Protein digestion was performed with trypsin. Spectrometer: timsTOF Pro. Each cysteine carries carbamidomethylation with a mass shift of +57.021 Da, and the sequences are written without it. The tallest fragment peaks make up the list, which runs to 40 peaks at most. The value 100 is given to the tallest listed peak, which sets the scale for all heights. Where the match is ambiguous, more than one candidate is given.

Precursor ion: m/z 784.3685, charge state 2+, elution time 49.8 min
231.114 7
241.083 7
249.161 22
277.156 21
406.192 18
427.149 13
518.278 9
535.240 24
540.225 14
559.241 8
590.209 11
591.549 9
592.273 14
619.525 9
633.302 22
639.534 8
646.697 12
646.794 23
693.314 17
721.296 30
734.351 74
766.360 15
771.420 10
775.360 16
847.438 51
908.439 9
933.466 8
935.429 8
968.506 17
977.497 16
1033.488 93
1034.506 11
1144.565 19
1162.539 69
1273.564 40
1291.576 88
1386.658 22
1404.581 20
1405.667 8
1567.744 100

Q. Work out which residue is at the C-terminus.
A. Lysine, i.e. K.

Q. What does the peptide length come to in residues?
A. Residues: 13.

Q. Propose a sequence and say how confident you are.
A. YLEEGELTDEEIK (0.99)

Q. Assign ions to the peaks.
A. 249.161 -> a2, 277.156 -> b2, 406.192 -> b3, 518.278 -> y4, 535.240 -> b4, 633.302 -> y5, 721.296 -> b6, 734.351 -> y6, 775.360 -> precursor-H2O++, 847.438 -> y7, 935.429 -> b8, 1033.488 -> y9, 1162.539 -> y10, 1273.564 -> y11-H2O, 1291.576 -> y11, 1386.658 -> y12-H2O

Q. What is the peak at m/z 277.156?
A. The ion observed at m/z 277.156 is b2. It represents the first 2 residues (YL), charge 1+.

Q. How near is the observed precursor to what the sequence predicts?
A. -4.9 ppm, based on a calculated m/z of 784.3723.

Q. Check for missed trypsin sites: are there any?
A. No site was missed.